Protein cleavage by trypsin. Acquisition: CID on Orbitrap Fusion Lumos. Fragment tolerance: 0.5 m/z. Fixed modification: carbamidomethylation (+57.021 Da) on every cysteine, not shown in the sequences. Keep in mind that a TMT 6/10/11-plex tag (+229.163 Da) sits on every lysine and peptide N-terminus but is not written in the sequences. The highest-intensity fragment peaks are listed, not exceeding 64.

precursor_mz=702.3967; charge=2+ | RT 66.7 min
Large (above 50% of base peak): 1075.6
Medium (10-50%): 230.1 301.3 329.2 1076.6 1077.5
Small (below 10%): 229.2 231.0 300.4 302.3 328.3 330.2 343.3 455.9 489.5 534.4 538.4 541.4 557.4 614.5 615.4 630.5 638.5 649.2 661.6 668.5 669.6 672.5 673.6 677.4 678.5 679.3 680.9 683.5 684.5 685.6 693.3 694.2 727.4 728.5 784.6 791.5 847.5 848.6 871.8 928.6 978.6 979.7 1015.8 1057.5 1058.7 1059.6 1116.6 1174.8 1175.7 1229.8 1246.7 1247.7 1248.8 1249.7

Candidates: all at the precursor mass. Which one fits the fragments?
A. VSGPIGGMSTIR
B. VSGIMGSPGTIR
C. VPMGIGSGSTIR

Candidate C: VPMGIGSGSTIR. Count of matched b and y ions: 8 for A, 7 for B and 16 for C.

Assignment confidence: secure
Peak labels: {"677.4": "y7", "847.5": "y9 +GI", "978.6": "y10 +M", "1075.6": "y11 +P", "329.2": "b1 +V", "557.4": "b3 +PM", "727.4": "b5 +GI", "1116.6": "b10", "1229.8": "b11 +I", "1057.5": "y11-H2O", "301.3": "a1", "693.3": "precursor-H2O++", "678.5": "y7 isotope", "728.5": "b5 isotope", "848.6": "y9 isotope", "979.7": "y10 isotope", "1058.7": "y11-H2O isotope", "1076.6": "y11 isotope"}